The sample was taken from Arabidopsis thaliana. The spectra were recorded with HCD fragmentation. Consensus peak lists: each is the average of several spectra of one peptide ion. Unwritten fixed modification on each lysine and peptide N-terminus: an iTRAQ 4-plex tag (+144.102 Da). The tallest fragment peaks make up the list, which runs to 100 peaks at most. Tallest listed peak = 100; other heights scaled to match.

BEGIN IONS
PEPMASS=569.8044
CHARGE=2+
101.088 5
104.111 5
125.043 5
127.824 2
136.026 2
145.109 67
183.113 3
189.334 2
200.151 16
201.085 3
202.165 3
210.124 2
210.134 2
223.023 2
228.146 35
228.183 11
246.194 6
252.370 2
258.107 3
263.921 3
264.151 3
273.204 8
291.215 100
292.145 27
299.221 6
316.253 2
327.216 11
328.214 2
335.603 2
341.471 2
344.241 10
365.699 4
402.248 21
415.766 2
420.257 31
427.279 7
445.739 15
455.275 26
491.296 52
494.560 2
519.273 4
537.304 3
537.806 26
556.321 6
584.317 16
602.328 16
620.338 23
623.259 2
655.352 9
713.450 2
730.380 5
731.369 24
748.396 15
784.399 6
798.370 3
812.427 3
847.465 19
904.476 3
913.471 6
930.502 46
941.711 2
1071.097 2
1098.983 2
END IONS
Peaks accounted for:
145.11 → intact tag
201.09 → EA internal
258.11 → QE internal
264.15 → a1
273.20 → y1-H2O
291.22 → y1
292.15 → b1
327.22 → b2-CH4SO
328.21 → b2-CH4SO M+1
365.70 → y5-H2O²⁺
402.25 → y2-H2O
420.26 → y2
455.28 → b3-CH4SO
491.30 → y3
519.27 → b3
537.81 → precursor-CH4SO²⁺
584.32 → b4-CH4SO
602.33 → y4-H2O
620.34 → y4
655.35 → b5-CH4SO
730.38 → y5-H2O
731.37 → y5-NH3
748.40 → y5
784.40 → b6-CH4SO
847.47 → y6
Putative peptide: M[Oxidation]VQEAEK (0.99)
PTMs: oxidation on M1; Molecular formula: C42[13C]6H83N11[15N]2O16S; Intensity explained: 69%; Residues the ladder does not order: none